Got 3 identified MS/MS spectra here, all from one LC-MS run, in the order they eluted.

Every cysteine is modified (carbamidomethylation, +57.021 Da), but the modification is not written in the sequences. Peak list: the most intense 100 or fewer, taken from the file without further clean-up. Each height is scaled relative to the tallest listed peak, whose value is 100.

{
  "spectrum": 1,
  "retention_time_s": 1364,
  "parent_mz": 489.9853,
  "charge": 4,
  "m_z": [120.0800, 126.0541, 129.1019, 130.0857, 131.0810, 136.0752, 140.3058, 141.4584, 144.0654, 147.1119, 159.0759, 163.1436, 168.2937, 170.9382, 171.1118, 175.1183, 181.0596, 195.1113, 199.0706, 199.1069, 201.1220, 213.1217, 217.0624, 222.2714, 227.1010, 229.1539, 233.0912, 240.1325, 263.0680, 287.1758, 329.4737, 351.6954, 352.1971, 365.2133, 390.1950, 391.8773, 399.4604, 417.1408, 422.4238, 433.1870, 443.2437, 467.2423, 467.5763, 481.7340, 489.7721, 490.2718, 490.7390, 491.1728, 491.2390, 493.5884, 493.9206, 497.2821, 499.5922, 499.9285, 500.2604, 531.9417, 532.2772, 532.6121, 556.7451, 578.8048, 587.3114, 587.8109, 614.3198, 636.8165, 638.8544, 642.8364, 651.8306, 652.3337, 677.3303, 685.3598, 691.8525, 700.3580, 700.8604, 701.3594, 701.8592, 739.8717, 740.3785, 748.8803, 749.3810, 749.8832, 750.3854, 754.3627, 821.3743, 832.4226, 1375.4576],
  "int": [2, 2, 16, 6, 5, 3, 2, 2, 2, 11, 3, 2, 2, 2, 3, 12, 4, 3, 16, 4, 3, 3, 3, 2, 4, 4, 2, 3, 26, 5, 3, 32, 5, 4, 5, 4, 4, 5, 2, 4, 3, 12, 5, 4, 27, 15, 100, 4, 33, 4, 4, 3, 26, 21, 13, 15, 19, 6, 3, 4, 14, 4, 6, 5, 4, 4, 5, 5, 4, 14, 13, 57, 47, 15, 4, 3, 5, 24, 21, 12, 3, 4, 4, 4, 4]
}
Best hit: M[+15.9949]DTPPPEERLEKQNEK
Estimated probability: 0.99
Marked peaks:
ion	m/z
y1-H2O	129.1019
y1-NH3	130.0857
y1	147.1119
int TP-CO	171.1118
int PP	195.1113
b2-CH4SO	199.0706
int TP	199.1069
int PE	227.1010
b2	263.0680
y3	390.1950
y9+++	391.8773
y11+++	467.2423
y11+++ M+1	467.5763
y12+++	499.5922
y12+++ M+1	499.9285
y12+++ M+2	500.2604
y13+++	531.9417
y13+++ M+1	532.2772
y13+++ M+2	532.6121
y9-NH3++	578.8048
y9++	587.3114
y9++ M+1	587.8109
y10++	651.8306
y10++ M+1	652.3337
y11-NH3++	691.8525
y11++	700.3580
y11++ M+1	700.8604
y11++ M+2	701.3594
y11++ M+3	701.8592
y12-H2O++	739.8717
y12-NH3++	740.3785
y12++	748.8803
y12++ M+1	749.3810
y12++ M+2	749.8832
y12++ M+3	750.3854

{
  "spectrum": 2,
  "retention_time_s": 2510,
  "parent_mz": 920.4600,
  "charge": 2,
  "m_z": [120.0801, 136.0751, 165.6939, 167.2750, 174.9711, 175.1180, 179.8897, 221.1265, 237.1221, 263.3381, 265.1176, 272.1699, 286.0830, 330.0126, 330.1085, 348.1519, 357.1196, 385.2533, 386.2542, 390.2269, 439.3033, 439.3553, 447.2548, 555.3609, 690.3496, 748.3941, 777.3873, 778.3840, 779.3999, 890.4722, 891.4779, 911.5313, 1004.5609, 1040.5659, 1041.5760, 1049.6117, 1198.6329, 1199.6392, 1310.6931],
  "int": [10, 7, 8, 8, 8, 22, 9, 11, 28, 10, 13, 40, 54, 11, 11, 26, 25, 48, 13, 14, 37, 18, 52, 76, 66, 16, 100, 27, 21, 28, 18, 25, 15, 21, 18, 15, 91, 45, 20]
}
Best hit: TYTFQGTEENIGILPR with an M+1 precursor
Estimated probability: 0.90
Marked peaks:
ion	m/z
F immonium	120.0801
Y immonium	136.0751
y1	175.1180
a2	237.1221
b2	265.1176
y2	272.1699
b3-H2O	348.1519
y3	385.2533
y3 M+1	386.2542
y5	555.3609
y14-NH3++	779.3999
y8	911.5313
y9	1040.5659
y9 M+1	1041.5760
y11	1198.6329
y11 M+1	1199.6392

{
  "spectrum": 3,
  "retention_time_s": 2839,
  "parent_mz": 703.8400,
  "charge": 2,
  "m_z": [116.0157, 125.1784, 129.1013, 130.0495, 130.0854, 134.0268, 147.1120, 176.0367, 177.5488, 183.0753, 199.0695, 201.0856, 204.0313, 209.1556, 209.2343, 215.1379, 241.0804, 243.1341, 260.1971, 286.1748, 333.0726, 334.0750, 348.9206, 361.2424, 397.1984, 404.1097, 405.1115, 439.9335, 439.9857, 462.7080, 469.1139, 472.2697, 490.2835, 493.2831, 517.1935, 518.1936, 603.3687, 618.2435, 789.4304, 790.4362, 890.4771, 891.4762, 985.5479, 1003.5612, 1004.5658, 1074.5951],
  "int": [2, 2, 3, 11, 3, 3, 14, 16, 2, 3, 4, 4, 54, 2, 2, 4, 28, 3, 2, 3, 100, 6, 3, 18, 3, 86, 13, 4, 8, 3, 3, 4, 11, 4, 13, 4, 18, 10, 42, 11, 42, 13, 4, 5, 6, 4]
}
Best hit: [+43.0058]-CEALTGELETLK
Estimated probability: 0.99
Marked peaks:
ion	m/z
y1-H2O	129.1013
y1-NH3	130.0854
y1	147.1120
y2	260.1971
int ALT	286.1748
y3	361.2424
y4-H2O	472.2697
y4	490.2835
y9-H2O++	493.2831
y5	603.3687
y7	789.4304
y7 M+1	790.4362
y8	890.4771
y8 M+1	891.4762
y9-H2O	985.5479
y9	1003.5612
y9 M+1	1004.5658
y10	1074.5951

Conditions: Derived from Homo sapiens. Proteolysis was carried out with trypsin. Fragmentation technique: HCD.